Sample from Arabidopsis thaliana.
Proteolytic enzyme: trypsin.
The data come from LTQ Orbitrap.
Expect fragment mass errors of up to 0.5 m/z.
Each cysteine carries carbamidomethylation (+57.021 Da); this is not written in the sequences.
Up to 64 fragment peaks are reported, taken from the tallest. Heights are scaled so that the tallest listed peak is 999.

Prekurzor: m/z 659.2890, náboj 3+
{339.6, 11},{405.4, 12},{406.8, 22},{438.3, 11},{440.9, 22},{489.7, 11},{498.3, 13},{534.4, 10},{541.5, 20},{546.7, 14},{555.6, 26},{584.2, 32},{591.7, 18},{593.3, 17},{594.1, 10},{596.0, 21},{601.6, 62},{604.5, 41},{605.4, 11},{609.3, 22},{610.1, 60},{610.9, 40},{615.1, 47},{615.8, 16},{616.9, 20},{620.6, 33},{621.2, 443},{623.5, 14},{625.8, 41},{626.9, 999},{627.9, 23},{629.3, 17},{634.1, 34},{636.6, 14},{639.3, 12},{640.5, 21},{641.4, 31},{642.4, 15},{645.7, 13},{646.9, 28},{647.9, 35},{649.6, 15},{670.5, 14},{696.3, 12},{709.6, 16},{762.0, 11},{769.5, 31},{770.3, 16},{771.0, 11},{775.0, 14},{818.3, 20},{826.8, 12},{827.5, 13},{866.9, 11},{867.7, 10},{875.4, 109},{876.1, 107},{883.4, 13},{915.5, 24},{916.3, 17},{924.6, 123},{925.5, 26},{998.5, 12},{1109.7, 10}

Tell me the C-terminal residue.
K = lysine.

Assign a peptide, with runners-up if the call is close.
KPISDEVNDS(+79.97)DEEYKK - firm, 99%

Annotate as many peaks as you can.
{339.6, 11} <?>,{405.4, 12} <?>,{406.8, 22} <?>,{438.3, 11} <?>,{440.9, 22} <y7-H3PO4++>,{489.7, 11} <?>,{498.3, 13} <?>,{534.4, 10} <?>,{541.5, 20} <b5>,{546.7, 14} <?>,{555.6, 26} <y9-H3PO4++>,{584.2, 32} <?>,{591.7, 18} <?>,{593.3, 17} <?>,{594.1, 10} <?>,{596.0, 21} <?>,{601.6, 62} <?>,{604.5, 41} <?>,{605.4, 11} <?>,{609.3, 22} <?>,{610.1, 60} <?>,{610.9, 40} <?>,{615.1, 47} <?>,{615.8, 16} <?>,{616.9, 20} <?>,{620.6, 33} <?>,{621.2, 443} <?>,{623.5, 14} <?>,{625.8, 41} <?>,{626.9, 999} <parent-H3PO4+++>,{627.9, 23} <?>,{629.3, 17} <?>,{634.1, 34} <?>,{636.6, 14} <?>,{639.3, 12} <?>,{640.5, 21} <?>,{641.4, 31} <?>,{642.4, 15} <?>,{645.7, 13} <?>,{646.9, 28} <?>,{647.9, 35} <?>,{649.6, 15} <?>,{670.5, 14} <?>,{696.3, 12} <?>,{709.6, 16} <?>,{762.0, 11} <?>,{769.5, 31} <b7>,{770.3, 16} <b7 isotope>,{771.0, 11} <?>,{775.0, 14} <?>,{818.3, 20} <?>,{826.8, 12} <?>,{827.5, 13} <?>,{866.9, 11} <?>,{867.7, 10} <?>,{875.4, 109} <y15-H3PO4++>,{876.1, 107} <y14++>,{883.4, 13} <?>,{915.5, 24} <?>,{916.3, 17} <?>,{924.6, 123} <y15++>,{925.5, 26} <?>,{998.5, 12} <?>,{1109.7, 10} <?>

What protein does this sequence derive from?
Uncharacterized protein T2E22.20 (T2E22.20, Q9C7A7), residues 117 to 132 (shared; other genes: 1).